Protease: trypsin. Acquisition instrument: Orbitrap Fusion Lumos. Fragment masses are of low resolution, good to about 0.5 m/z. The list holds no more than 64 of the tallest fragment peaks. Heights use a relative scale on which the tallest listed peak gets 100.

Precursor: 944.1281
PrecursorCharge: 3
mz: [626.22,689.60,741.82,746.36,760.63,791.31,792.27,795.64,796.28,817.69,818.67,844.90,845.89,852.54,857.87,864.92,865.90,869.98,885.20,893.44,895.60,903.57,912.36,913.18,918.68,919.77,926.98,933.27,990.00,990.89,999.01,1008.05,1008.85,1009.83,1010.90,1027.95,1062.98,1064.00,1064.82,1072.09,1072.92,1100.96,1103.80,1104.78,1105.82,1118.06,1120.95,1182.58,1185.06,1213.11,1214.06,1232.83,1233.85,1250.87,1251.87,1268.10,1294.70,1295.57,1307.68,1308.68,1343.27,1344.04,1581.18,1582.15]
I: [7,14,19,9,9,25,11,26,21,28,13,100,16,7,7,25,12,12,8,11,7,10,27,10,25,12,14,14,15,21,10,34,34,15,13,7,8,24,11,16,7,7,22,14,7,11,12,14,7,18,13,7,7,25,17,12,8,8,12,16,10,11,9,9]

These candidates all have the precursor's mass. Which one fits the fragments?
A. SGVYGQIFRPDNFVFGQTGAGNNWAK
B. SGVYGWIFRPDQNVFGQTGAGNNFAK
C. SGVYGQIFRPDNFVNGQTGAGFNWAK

Answer: A

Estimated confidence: confident
Peak identities:
m/z 626.22: y12++
m/z 689.60: y6+
m/z 741.82: b13++
m/z 760.63: y7+
m/z 791.31: b14++
m/z 817.69: y8+
m/z 818.67: y8+ isotope
m/z 852.54: b8+
m/z 864.92: b15++
m/z 912.36: y17++
m/z 918.68: y9+
m/z 919.77: y9+ isotope
m/z 1008.85: b9+
m/z 1009.83: b9+ isotope
m/z 1062.98: b20-H2O++
m/z 1064.00: y19++
m/z 1103.80: y11+
m/z 1104.78: y11+ isotope
m/z 1232.83: y12-H2O+
m/z 1233.85: y12-NH3+
m/z 1250.87: y12+
m/z 1251.87: y12+ isotope
m/z 1344.04: y24++